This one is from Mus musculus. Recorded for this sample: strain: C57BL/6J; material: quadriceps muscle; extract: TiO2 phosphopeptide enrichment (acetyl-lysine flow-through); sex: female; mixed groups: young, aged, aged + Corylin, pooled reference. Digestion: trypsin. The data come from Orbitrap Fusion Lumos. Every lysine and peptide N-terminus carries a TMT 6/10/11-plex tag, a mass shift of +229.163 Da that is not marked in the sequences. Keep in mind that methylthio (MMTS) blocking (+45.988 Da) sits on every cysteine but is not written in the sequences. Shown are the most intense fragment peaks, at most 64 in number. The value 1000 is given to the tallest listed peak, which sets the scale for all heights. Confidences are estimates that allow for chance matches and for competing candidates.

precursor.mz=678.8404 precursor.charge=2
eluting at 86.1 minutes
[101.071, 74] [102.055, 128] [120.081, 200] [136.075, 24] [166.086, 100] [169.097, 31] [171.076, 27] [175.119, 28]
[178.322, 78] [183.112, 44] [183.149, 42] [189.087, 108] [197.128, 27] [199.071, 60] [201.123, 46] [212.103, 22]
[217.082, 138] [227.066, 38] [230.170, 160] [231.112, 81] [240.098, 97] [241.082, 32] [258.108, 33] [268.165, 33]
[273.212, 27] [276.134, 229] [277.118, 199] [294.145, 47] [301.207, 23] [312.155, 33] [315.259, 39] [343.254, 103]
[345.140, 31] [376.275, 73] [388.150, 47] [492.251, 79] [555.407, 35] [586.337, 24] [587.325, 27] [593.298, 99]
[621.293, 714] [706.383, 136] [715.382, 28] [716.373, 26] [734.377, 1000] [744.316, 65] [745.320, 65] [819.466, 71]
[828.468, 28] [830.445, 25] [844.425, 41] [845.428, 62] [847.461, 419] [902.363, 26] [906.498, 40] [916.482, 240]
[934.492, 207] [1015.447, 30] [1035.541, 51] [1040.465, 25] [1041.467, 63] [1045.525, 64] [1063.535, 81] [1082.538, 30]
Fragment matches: 166.086: y(1) +F, 294.145: y(2) +Q, 343.254: b(1) +L, 492.251: b(2) +C, 621.293: b(3) +E, 734.377: b(4) +L, 847.461: b(5) +L, 934.492: b(6) +S, 1063.535: b(7) +E, 276.134: y(2)-H2O, 277.118: y(2)-NH3, 716.373: b(4)-H2O, 916.482: b(6)-H2O, 1045.525: b(7)-H2O, 315.259: a(1), 593.298: a(3), 706.383: a(4), 819.466: a(5), 906.498: a(6), 1035.541: a(7), 183.112: internal-LS-H2O, 189.087: internal-SE-CO, 199.071: internal-SE-H2O, 201.123: internal-LS, 217.082: internal-SE, 240.098: internal-EQ-H2O, 258.108: internal-EQ, 345.140: internal-SEQ, 101.071: immonium Q, 102.055: immonium E, 120.081: immonium F, 230.170: whole tag
Proposed peptide: LCELLSEQF (confidence 99%)
Modifications: only the fixed ones | Elemental formula: C57[13C]4H98N11[15N]O18S2 | Calculated mass: 1355.6668 Da | Intensity explained: 80% | Bonds covered: 8 of 8 | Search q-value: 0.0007 | Source protein: AP-2 complex subunit alpha-2 (Ap2a2, P17427) | Protein positions: 930-938 | Species: Mus musculus | Residues the ladder does not order: none